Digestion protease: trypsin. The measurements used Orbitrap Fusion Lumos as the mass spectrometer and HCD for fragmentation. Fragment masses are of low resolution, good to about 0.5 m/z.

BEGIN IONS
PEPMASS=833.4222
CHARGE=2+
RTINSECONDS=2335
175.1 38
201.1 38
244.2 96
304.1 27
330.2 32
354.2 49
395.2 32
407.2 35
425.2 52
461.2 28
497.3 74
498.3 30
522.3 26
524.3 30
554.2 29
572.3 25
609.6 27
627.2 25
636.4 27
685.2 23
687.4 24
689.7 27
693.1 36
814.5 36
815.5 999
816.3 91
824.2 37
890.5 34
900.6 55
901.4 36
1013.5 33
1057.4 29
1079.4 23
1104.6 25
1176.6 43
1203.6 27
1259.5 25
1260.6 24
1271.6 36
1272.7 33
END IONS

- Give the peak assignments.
  244.2 y2 | 395.2 b4 | 407.2 y3 | 522.3 y4 | 524.3 b5 | 685.2 y5 | 900.6 y7 | 901.4 y7 iso1 | 1013.5 y8 | 1259.5 b11 | 1260.6 b11 iso1 | 1271.6 y10 | 1272.7 y10 iso1

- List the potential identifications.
  1) (pyro)-QAVLEELSKYDYPK [99%]